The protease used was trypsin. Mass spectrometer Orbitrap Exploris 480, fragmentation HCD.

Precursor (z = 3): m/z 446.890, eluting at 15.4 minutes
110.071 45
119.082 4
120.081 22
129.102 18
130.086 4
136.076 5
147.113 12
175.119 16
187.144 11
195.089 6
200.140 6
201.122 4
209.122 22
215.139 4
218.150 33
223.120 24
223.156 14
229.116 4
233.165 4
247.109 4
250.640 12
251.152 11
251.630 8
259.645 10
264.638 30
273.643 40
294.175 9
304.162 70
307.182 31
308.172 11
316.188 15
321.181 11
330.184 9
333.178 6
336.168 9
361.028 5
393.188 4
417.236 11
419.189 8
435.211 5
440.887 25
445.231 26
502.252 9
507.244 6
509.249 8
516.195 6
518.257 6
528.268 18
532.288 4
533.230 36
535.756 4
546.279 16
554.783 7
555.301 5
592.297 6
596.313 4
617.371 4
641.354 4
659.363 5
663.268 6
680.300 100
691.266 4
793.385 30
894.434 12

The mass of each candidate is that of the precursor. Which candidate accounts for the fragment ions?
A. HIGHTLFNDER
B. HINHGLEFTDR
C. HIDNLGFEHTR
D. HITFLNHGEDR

The answer is A, HIGHTLFNDER. Matching the b and y ions to the spectrum gives 16 for A, 4 for B, 2 for C and 3 for D.

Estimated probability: 0.99
Ion assignments:
110.071  immonium H
120.081  immonium F
175.119  y1
187.144  internal-TL-CO
195.089  internal-GH
215.139  internal-TL
223.120  b4++
223.156  a2
251.152  b2
264.638  b5-H2O++
273.643  b5++
304.162  y2
308.172  b3
321.181  b6-H2O++
330.184  b6++
417.236  a4
419.189  y3
440.887  p-H2O+++
445.231  b4
507.244  y8-H2O++
509.249  b9-H2O++
518.257  b9++
528.268  b5-H2O
533.230  y4
535.756  y9-H2O++
546.279  b5
592.297  y10-H2O++
641.354  b6-H2O
659.363  b6
663.268  y5-NH3
680.300  y5
793.385  y6
894.434  y7